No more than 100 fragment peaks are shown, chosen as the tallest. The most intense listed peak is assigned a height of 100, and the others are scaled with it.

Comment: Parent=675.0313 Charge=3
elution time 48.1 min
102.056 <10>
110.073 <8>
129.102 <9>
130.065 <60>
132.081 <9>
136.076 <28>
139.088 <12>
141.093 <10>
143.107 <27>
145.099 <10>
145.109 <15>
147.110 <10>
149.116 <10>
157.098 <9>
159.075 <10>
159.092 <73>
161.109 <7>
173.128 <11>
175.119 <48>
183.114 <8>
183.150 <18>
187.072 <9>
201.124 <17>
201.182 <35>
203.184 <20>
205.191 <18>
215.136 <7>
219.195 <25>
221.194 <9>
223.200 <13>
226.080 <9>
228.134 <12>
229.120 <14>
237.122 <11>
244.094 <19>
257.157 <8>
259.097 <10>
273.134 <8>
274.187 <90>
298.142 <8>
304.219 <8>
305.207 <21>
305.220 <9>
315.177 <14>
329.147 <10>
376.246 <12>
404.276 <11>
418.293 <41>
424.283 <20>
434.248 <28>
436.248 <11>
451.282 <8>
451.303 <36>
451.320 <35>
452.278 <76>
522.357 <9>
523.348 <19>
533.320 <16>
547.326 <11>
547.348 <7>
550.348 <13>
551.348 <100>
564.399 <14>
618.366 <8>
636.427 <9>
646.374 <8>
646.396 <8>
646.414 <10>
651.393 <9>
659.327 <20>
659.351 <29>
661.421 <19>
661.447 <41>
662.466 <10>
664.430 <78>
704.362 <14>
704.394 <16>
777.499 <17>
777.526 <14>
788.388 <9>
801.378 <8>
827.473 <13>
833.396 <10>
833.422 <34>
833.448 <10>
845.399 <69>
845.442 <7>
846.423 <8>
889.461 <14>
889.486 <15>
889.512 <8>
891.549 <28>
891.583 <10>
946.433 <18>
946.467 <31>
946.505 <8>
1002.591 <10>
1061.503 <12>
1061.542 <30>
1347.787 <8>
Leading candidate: [iTRAQ8plex]-FVLINWTGEGVNDVR
Reliability: almost certain
Formula: C85[13C]7H143N24[15N]O26 | Monoisotopic mass: 2022.0841 Da | Error: -6.0 ppm | Intensity explained: 39% | Backbone bonds with an ion: 11 of 14 | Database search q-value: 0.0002 | Observed mass: 2022.072 Da | Order not shown by the fragments: G10-D13
Peak labels:
175.119 → y1
274.187 → y2
659.351 → y6
788.388 → y7
845.399 → y8
946.467 → y9
452.278 → b1
551.348 → b2
664.430 → b3
777.526 → b4
891.549 → b5
257.157 → y2-NH3
646.414 → b3-H2O
424.283 → a1
523.348 → a2
636.427 → a3
226.080 → internal-GEG-H2O
244.094 → internal-GEG
329.147 → internal-VND
102.056 → immonium E
159.092 → immonium W

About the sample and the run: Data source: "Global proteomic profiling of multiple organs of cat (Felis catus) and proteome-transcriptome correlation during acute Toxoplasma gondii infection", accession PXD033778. Taxonomy: Felis catus. Tissue lysed in urea/thiourea, trypsin digestion, 8-plex iTRAQ labelling, SCX into 20 fractions, nanoLC on C18, TripleTOF 5600 data-dependent acquisition. Experimental condition: time: 7 days post-infection. Enzyme used for proteolysis: trypsin. Spectrometer: TripleTOF 5600.